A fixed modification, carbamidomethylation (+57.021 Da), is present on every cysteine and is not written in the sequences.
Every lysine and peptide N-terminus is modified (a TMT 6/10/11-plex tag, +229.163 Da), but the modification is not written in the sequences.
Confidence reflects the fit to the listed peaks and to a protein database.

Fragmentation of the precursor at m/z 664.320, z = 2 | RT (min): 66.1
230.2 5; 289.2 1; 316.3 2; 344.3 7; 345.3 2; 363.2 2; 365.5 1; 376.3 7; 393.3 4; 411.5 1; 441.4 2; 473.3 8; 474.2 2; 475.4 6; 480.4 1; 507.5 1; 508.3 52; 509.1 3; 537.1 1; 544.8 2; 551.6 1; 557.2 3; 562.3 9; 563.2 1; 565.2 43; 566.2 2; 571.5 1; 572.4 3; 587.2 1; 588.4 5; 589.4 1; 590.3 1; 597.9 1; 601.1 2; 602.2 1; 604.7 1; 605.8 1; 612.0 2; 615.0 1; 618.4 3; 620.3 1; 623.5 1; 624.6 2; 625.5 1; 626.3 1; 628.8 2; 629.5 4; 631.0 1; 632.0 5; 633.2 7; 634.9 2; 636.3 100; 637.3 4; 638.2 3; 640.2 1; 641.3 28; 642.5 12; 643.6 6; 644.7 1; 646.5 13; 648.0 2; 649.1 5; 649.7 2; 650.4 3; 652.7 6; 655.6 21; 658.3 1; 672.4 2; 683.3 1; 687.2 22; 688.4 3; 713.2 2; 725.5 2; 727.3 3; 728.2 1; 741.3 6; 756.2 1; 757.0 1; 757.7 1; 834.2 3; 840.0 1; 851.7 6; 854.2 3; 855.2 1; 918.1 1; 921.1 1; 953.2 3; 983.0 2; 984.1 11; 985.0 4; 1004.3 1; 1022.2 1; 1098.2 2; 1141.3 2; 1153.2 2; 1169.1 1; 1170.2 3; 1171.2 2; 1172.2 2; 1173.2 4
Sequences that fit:
#1 NPMDFSTMR (confidence 0.98)
Molecular formula: C53[13C]4H91N14[15N]O17S2; Monoisotopic mass: 1326.6263 Da; Share of listed intensity explained: 15%; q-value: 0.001; Protein: Bromodomain adjacent to zinc finger domain protein 2A (BAZ2A, Q9UIF9); Protein's organism: Homo sapiens; Precursor neutral mass: 1326.625 Da
Peak labels: 344.3 -> b1, 572.4 -> b3, 641.3 -> y5, 687.2 -> b4, 688.4 -> b4 iso1, 834.2 -> b5, 984.1 -> y8, 985.0 -> y8 iso1

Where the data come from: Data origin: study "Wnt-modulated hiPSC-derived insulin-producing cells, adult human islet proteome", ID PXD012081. In terms of species, the sample is from Homo sapiens. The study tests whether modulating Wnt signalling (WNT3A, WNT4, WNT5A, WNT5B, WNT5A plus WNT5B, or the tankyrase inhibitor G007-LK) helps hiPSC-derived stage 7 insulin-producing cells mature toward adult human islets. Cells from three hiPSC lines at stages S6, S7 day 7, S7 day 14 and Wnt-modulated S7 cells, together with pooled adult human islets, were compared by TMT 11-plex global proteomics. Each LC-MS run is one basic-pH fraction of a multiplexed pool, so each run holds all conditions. Conditions of this sample: run type: fraction series; material: hiPSC-derived pancreatic endocrine cells and adult pancreatic islets (mixed in TMT pool); extract: basic pH reversed-phase peptide fraction. Proteolysis: trypsin. Instrument: Orbitrap Fusion, CID. Fragment masses are of low resolution, good to about 0.5 m/z.